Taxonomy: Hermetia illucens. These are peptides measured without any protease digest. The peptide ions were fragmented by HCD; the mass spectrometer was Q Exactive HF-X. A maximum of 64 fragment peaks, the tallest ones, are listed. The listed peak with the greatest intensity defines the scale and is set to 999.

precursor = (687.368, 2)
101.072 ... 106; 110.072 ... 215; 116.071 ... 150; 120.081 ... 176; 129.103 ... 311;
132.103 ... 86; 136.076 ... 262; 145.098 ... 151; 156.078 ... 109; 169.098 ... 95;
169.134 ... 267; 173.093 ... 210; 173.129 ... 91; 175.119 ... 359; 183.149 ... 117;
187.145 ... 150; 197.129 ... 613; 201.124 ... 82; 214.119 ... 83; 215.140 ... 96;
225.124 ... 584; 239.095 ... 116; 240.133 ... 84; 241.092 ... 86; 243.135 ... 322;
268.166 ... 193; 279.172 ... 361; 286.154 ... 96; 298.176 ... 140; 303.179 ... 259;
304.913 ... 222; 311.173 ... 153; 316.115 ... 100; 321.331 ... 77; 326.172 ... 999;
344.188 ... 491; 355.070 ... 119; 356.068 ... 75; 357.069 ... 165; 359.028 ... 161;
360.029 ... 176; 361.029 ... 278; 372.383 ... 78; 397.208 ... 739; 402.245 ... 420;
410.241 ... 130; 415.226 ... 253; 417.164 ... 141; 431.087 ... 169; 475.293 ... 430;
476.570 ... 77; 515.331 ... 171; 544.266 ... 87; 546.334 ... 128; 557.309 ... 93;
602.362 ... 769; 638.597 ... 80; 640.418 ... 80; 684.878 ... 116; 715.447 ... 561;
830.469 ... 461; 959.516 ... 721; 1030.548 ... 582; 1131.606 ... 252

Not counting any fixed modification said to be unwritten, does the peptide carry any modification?
Yes. Present: acetylation on the N-terminus.

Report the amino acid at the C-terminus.
R = arginine.

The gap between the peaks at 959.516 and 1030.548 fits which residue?
That is a gap of 71.032, so it matches alanine (A) (residue mass 71.037).

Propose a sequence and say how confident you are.
* [+42.0106]-SLTAEDISIVQR 0.99

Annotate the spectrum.
m/z 101.072: imm(Q)
m/z 145.098: int TA-28
m/z 173.093: int TA
m/z 173.129: int IS-28
m/z 175.119: y1
m/z 201.124: int IS
m/z 215.140: a2
m/z 225.124: b2-18
m/z 243.135: b2
m/z 286.154: y2-17
m/z 303.179: y2
m/z 316.115: int AED
m/z 326.172: b3-18
m/z 344.188: b3
m/z 397.208: b4-18
m/z 402.245: y3
m/z 415.226: b4
m/z 417.164: int TAED
m/z 515.331: y4
m/z 544.266: b5
m/z 557.309: y10-18^2+
m/z 602.362: y5
m/z 715.447: y6
m/z 830.469: y7
m/z 959.516: y8
m/z 1030.548: y9
m/z 1131.606: y10

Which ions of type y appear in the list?
y1, y2, y3, y4, y5, y6, y7, y8, y9 and y10.

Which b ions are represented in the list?
b2, b3, b4 and b5.